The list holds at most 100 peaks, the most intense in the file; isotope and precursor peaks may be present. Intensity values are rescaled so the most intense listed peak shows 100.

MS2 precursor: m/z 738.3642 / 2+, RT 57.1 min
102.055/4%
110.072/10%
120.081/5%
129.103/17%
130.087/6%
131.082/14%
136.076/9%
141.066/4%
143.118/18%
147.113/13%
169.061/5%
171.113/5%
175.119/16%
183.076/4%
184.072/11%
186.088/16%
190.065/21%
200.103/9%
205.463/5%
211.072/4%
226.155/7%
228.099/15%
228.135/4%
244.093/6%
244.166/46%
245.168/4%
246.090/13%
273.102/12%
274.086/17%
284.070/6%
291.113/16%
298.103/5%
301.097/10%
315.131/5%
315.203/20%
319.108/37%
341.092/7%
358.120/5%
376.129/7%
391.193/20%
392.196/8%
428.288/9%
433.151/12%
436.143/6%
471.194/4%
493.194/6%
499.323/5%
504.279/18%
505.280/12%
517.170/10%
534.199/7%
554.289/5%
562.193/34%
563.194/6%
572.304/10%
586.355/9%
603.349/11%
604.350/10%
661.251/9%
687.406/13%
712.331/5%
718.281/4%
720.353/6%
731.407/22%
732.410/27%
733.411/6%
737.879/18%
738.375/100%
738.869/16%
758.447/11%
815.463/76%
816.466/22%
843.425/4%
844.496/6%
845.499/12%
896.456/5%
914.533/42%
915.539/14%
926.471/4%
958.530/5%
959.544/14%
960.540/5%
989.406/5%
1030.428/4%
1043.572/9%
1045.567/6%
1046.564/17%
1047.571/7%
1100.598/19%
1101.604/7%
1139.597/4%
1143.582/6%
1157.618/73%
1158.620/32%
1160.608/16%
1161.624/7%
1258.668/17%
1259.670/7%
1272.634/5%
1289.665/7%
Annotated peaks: y1 +K (147.113), y2 +P (244.166), y3 +A (315.203), y4 +L (428.288), y5 +A (499.323), y6 +S (586.355), y7 +T (687.406), y8 +A (758.447), y9 +G (815.463), y10 +V (914.533), y11 +E (1043.572), y12 +G (1100.598), y13 +G (1157.618), y14 +T (1258.668), b2 +(carb)-C(pam)T (319.108), b3 +G (376.129), b4 +G (433.151), b5 +E (562.193), b7 +VG (718.281), y1-H2O (129.103), y1-NH3 (130.087), y2-H2O (226.155), y13-H2O (1139.597), b2-H2O (301.097), b3-H2O (358.120), b11-H2O (1030.428), a1 (190.065), a2 (291.113), a5 (534.199), internal VGA (228.135), internal GGE (244.093), imm. E (102.055), y2 isotope (245.168), b5 isotope (563.194), y9 isotope (816.466), y10 isotope (915.539), y12 isotope (1101.604), y13 isotope (1158.620), y14 isotope (1259.670)
Assignment: (carb)-C(pam)TGGEVGATSALAPK (probable, 90%)
Molecular formula: C60H102N18O23S
Calculated mass: 1474.7086 Da
Backbone bonds with an ion: 14 of 14
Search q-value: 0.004
Source protein: Large ribosomal subunit protein uL11 (RPL12, P30050)
Protein positions: 17-31
Organism: Homo sapiens
Residues whose order the peaks leave open: none

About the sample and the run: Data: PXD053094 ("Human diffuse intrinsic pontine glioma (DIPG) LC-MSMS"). The sample under study is from Homo sapiens. Experimental condition: material: anti-Flag immunoprecipitate from whole-cell lysate; extract: Flag affinity pull-down, SDS-PAGE gel bands. Peptides were generated by digestion with trypsin. Precursors were fragmented using HCD; instrument: Q Exactive HF.